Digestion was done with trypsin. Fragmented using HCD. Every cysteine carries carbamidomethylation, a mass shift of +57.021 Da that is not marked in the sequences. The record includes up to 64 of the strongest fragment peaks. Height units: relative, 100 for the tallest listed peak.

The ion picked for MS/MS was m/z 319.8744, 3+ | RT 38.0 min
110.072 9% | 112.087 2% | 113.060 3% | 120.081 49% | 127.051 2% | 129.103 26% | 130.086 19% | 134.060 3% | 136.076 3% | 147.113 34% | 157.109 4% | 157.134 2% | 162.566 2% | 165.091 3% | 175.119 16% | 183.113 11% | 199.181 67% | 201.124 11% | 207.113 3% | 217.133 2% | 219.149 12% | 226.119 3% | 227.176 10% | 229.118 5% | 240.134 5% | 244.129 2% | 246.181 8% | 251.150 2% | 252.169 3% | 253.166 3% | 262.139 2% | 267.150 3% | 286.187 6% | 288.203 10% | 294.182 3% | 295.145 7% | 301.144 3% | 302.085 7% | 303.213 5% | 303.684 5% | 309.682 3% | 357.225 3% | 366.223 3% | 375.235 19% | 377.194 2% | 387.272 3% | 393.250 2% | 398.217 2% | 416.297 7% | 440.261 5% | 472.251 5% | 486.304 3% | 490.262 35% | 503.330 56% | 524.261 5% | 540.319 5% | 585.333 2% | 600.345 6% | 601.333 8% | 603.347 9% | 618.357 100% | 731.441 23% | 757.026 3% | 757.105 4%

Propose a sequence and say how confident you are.
LLLDSLRK 99%

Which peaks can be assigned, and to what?
y(1): 147.113
y(2): 303.213
y(3): 416.297
y(4): 503.330
y(4)^2: 252.169
y(5): 618.357
y(5)^2: 309.682
y(6): 731.441
y(6)^2: 366.223
b(2): 227.176
y(1)-H2O: 129.103
y(1)-NH3: 130.086
y(2)-NH3: 286.187
y(4)-NH3: 486.304
y(5)-H2O: 600.345
y(5)-NH3: 601.333
a(2): 199.181
internal SL-H2O: 183.113
internal SL: 201.124
internal LD: 229.118
internal SLR: 357.225
internal DSLR: 472.251
immonium R-NH3: 112.087

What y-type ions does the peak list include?
y1, y2, y3, y4, y5 and y6.

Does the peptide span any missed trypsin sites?
The missed-cleavage count is 1, with no cut after R7.